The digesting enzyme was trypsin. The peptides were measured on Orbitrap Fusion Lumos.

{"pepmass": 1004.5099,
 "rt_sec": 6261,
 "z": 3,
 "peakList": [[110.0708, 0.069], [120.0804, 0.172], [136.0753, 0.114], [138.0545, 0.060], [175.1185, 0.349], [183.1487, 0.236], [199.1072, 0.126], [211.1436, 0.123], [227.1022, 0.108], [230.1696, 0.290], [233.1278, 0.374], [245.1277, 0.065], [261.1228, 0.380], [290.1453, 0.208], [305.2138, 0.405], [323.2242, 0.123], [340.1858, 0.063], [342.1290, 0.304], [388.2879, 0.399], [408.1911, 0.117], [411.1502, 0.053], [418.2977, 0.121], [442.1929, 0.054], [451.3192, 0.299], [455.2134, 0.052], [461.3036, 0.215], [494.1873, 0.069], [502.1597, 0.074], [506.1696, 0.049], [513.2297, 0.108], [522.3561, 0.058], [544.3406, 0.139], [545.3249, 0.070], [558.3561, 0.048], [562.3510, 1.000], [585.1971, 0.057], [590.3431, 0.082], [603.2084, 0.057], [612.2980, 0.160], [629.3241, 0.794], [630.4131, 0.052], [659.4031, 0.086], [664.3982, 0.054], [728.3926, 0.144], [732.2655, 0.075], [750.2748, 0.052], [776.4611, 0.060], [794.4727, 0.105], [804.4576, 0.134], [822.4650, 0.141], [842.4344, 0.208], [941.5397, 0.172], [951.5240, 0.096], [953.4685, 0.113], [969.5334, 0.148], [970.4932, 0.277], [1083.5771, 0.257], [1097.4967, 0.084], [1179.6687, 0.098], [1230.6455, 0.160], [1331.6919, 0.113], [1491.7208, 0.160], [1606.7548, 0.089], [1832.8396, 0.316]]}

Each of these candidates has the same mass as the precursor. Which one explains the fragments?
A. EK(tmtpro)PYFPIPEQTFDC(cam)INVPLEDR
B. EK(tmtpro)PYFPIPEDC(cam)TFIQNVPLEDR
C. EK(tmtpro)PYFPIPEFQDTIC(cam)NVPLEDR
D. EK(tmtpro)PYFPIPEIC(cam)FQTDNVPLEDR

EK(tmtpro)PYFPIPEDC(cam)TFIQNVPLEDR, listed as B.

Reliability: 99%
Identified fragments:
120.0804 → imm F
136.0753 → imm Y
175.1185 → y1
183.1487 → int. PI-CO
199.1072 → int. PE-CO
211.1436 → int. PI
227.1022 → int. PE
233.1278 → int. PY-CO
245.1277 → int. FP
261.1228 → int. PY
290.1453 → y2
305.2138 → tag ion
340.1858 → int. IPE
342.1290 → int. PED
408.1911 → int. PYF
455.2134 → int. IPED
502.1597 → int. PEDC(cam)
544.3406 → b2-H2O
545.3249 → b2-NH3
562.3510 → b2
590.3431 → b7++
603.2084 → int. PEDC(cam)T
612.2980 → y5-NH3
629.3241 → y5
659.4031 → b3
728.3926 → y6
750.2748 → int. PEDC(cam)TF
794.4727 → a4
804.4576 → b4-H2O
822.4650 → b4
842.4344 → y7
941.5397 → a5
951.5240 → b5-H2O
953.4685 → y8-NH3
969.5334 → b5
970.4932 → y8
1083.5771 → y9
1179.6687 → b7
1230.6455 → y10
1331.6919 → y11
1491.7208 → y12
1606.7548 → y13
1832.8396 → y15